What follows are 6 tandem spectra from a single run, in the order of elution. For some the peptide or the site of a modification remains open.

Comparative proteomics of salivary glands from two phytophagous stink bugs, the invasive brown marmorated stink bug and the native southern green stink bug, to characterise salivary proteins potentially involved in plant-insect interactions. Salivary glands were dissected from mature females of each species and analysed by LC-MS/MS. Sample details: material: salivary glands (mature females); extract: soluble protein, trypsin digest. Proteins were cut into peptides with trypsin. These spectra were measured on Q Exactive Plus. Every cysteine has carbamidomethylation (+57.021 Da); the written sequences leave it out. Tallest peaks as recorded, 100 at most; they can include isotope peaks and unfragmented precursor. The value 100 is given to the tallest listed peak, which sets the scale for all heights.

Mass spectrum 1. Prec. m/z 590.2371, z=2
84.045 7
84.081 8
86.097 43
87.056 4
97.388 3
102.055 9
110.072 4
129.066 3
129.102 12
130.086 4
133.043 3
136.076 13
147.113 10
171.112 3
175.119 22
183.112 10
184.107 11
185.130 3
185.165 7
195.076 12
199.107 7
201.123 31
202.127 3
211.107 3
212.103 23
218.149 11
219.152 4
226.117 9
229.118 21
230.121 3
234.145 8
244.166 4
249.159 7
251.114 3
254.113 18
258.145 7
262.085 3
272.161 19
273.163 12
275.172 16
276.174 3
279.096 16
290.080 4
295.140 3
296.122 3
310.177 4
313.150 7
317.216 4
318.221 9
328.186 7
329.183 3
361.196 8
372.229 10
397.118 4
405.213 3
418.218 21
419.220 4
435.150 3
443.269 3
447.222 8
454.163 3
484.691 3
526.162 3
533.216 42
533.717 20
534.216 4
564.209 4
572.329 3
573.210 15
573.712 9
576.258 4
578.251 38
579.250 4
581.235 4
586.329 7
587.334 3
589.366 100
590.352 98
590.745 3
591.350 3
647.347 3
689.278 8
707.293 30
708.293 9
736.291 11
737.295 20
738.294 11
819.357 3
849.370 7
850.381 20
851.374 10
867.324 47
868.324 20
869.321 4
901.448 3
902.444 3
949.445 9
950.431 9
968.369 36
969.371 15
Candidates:
1) NPTCECGWR	firm, 99%
Mods: only the fixed ones; Calculated mass: 1178.4597 Da; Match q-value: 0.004
Ion assignments:
| m/z | ion |
|---|---|
| 175.119 | y1 |
| 361.196 | y2 |
| 418.218 | y3 |
| 578.251 | y4 |
| 707.293 | y5 |
| 867.324 | y6 |
| 968.369 | y7 |
| 484.691 | y7^2 |
| 533.216 | y8^2 |
| 212.103 | b2 |
| 313.150 | b3 |
| 689.278 | y5-H2O |
| 195.076 | b2-NH3 |
| 295.140 | b3-H2O |
| 296.122 | b3-NH3 |
| 87.056 | a1 |
| 184.107 | a2 |
| 581.235 | prec-H2O^2 |
| 84.045 | immonium E-H2O |
| 102.055 | immonium E |
| 133.043 | immonium C(cam) |
| 419.220 | y3+i |
| 533.717 | y8^2+i |
| 534.216 | y8^2+2i |
| 579.250 | y4+i |
| 708.293 | y5+i |
| 868.324 | y6+i |
| 869.321 | y6+2i |
| 969.371 | y7+i |

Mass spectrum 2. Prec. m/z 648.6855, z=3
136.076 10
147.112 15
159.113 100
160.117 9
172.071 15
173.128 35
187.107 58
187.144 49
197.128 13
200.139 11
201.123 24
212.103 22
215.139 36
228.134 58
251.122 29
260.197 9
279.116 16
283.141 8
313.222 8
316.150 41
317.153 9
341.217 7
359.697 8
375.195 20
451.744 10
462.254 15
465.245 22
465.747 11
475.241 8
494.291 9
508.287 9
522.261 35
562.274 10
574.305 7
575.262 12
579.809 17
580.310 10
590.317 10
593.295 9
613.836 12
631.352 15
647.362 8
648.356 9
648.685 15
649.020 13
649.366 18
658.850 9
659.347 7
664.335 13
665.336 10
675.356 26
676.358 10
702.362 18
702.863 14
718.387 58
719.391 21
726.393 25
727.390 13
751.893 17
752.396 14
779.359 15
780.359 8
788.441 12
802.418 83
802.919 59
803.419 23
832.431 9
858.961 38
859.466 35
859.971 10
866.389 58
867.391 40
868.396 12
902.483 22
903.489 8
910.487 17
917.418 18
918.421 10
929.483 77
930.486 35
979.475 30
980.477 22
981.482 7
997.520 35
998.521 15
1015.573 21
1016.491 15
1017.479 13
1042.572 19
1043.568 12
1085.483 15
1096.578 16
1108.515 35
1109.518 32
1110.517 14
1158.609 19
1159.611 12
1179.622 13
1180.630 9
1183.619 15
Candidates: unassigned

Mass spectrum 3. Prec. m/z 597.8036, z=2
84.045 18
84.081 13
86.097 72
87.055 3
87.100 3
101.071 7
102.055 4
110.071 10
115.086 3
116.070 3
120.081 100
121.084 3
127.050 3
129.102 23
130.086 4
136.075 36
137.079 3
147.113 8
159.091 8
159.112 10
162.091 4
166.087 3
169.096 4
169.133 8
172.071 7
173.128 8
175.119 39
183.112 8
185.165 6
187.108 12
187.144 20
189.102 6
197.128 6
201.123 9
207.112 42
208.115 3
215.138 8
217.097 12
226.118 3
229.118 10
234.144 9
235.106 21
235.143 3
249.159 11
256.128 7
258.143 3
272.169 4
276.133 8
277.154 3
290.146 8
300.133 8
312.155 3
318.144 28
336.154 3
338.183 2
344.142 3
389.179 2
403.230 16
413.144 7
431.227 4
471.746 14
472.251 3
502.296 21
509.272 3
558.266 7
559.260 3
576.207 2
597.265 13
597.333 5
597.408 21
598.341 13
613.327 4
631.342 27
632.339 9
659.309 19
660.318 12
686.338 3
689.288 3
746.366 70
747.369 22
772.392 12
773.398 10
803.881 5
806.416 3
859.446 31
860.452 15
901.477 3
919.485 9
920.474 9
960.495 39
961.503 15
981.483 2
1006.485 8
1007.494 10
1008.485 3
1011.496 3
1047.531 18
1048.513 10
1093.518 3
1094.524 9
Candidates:
1) VSSFLTYGYR with an M+2 precursor	good, 90%
Mods: none; Calculated mass: 1191.5924 Da
Ion assignments:
| m/z | ion |
|---|---|
| 175.119 | y1 |
| 338.183 | y2 |
| 558.266 | y4 |
| 659.309 | y5 |
| 772.392 | y6 |
| 919.485 | y7 |
| 1006.485 | y8 |
| 1093.518 | y9 |
| 187.108 | b2 |
| 169.096 | b2-H2O |
| 256.128 | b3-H2O |
| 159.112 | a2 |
| 86.097 | immonium L/I |
| 120.081 | immonium F |
| 136.075 | immonium Y |
| 87.100 | immonium L/I+i |
| 121.084 | immonium F+i |
| 137.079 | immonium Y+i |
| 660.318 | y5+i |
| 773.398 | y6+i |
| 1007.494 | y8+i |
| 1094.524 | y9+i |

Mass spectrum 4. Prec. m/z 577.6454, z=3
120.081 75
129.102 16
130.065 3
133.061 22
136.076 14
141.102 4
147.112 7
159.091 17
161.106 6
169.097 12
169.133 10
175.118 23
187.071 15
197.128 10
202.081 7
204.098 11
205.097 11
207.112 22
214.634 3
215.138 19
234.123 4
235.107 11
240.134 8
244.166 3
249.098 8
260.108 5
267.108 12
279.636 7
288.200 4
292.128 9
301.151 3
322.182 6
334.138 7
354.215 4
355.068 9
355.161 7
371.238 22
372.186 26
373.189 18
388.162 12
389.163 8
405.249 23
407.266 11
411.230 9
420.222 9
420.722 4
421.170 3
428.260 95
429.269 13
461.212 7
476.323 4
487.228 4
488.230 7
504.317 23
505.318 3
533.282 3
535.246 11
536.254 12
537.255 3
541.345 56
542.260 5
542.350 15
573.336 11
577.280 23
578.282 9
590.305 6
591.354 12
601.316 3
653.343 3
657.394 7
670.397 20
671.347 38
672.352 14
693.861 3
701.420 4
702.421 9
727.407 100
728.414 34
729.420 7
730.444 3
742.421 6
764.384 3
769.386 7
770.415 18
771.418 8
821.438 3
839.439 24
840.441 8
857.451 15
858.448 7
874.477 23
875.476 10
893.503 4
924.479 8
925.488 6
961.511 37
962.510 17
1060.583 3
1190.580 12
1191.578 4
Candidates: unknown

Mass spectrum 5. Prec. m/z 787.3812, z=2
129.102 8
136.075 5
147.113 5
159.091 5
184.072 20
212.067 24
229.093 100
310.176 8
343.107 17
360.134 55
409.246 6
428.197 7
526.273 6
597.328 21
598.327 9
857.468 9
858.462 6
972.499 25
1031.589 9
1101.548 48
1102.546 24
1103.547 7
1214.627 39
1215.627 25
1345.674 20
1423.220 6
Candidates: no reliable match

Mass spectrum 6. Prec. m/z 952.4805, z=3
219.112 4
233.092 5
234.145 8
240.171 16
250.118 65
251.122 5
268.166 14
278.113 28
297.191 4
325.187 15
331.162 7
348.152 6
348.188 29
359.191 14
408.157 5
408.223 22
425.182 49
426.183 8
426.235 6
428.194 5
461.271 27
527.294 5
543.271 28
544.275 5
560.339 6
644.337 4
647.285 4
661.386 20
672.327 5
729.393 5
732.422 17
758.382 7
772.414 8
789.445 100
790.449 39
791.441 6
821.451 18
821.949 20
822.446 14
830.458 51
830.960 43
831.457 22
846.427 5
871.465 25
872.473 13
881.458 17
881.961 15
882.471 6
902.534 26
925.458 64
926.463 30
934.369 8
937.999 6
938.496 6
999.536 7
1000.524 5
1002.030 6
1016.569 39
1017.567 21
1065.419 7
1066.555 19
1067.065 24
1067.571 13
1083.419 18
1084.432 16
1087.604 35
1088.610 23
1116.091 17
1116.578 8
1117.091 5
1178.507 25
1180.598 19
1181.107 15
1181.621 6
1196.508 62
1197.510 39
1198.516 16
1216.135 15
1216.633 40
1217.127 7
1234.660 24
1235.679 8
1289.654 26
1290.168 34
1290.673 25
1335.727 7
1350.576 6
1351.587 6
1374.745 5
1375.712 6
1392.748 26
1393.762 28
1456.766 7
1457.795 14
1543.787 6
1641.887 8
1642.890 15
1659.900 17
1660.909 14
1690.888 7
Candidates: unassigned